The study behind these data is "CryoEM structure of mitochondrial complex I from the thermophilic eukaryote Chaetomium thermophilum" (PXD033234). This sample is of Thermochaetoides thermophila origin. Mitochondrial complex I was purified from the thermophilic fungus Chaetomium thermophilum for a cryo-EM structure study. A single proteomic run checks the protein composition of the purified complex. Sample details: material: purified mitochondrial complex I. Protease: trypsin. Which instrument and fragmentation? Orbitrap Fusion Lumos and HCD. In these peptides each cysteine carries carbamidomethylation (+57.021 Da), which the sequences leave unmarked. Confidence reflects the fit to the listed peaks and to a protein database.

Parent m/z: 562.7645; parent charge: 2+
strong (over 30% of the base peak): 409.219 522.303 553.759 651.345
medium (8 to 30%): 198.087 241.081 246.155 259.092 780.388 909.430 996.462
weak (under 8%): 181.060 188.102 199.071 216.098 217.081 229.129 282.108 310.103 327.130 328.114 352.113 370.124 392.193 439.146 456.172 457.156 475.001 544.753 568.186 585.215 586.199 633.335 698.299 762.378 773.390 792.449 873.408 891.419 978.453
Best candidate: QSEEELYAR (confidence 99%)
Precursor mass error: -0.1 ppm
Share of listed intensity explained: 89%
Backbone bonds with an ion: 7 of 8
Ion assignments: a2+ (188.102) | b2-H2O+ (198.087) | b2-NH3+ (199.071) | b2+ (216.098) | internal SE (217.081) | y2-NH3+ (229.129) | internal EE-H2O (241.081) | y2+ (246.155) | internal EE (259.092) | b3-H2O+ (327.130) | b3-NH3+ (328.114) | y3-NH3+ (392.193) | y3+ (409.219) | b4-H2O+ (456.172) | b4-NH3+ (457.156) | y4+ (522.303) | precursor-H2O++ (553.759) | b5-H2O+ (585.215) | b5-NH3+ (586.199) | y5-H2O+ (633.335) | y5+ (651.345) | b6-H2O+ (698.299) | y6-H2O+ (762.378) | y6+ (780.388) | y7-H2O+ (891.419) | y7+ (909.430) | y8-H2O+ (978.453) | y8+ (996.462)